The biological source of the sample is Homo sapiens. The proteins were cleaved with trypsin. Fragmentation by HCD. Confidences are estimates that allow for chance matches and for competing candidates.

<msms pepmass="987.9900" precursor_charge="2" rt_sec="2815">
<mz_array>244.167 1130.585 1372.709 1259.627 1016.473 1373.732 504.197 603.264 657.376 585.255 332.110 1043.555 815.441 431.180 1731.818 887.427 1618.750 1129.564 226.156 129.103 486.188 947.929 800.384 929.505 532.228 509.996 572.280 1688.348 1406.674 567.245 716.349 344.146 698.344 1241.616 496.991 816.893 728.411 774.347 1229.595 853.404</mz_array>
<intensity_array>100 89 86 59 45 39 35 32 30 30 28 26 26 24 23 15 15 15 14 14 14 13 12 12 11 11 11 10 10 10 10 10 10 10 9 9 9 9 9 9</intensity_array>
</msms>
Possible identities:
1. ATSDEVLQ(deam)SDLSAHYIPK: 0.99
Calculated monoisotopic mass: 1973.9582 Da
Bonds covered: 10 of 17
Protein: Protein phosphatase 1E (PPM1E, Q8WY54)
Residues: 168-185
Taxon: Homo sapiens
Observed mass: 1973.965 Da
Residues whose order the peaks leave open: A1-E5, D10-L11, H14-Y15, P17-K18
Labelled peaks: {"129.103": "y1-18", "226.156": "y2-18", "244.167": "y2", "332.110": "SDE internal", "344.146": "DEV internal", "431.180": "SDEV internal", "486.188": "b5-18", "504.197": "b5", "585.255": "b6-18", "603.264": "b6", "657.376": "y5", "698.344": "b7-18", "716.349": "b7", "728.411": "y6", "815.441": "y7", "1043.555": "y9", "1130.585": "y10", "1241.616": "y11-18", "1259.627": "y11", "1372.709": "y12", "1618.750": "b15", "1731.818": "b16"}